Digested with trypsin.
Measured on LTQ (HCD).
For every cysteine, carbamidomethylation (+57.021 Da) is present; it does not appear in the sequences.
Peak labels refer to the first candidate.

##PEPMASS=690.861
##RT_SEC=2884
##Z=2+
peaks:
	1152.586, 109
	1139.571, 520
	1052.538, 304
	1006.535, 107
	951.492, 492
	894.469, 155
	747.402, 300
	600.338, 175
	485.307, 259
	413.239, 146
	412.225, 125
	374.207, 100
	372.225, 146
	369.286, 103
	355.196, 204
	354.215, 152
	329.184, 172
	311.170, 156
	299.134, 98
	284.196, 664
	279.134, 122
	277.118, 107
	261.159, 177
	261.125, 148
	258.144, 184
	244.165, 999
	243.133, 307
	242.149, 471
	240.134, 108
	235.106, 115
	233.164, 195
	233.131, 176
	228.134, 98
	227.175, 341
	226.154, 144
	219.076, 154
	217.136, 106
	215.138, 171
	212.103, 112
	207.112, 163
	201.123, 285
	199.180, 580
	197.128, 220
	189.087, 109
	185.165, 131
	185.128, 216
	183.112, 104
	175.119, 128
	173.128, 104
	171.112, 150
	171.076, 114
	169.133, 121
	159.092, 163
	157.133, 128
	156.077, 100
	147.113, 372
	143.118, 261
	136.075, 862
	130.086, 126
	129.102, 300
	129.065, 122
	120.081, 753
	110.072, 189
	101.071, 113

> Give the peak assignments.
244.165: y2; 120.081: Imm-F; 1139.571: y10; 951.492: y8; 242.149: b3; 147.113: y1; 1052.538: y9; 747.402: y6; 129.102: y1-H2O; 201.123: int IS; 143.118: int GI-CO; 485.307: y4; 355.196: y3-NH3; 258.144: int GIS; 600.338: y5; 329.184: b4; 311.170: b4-H2O; 894.469: y7; 354.215: y3-H2O; 171.112: int GI; 372.225: y3; 226.154: y2-H2O; 130.086: y1-NH3; 129.065: b2; 171.076: int ST-H2O; 101.071: a2; 189.087: int ST; 240.134: int GIS-H2O; 173.128: int IS-CO; 183.112: int IS-H2O; 374.207: y6 2+

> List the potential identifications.
AGISTGFFDLQPK [0.99]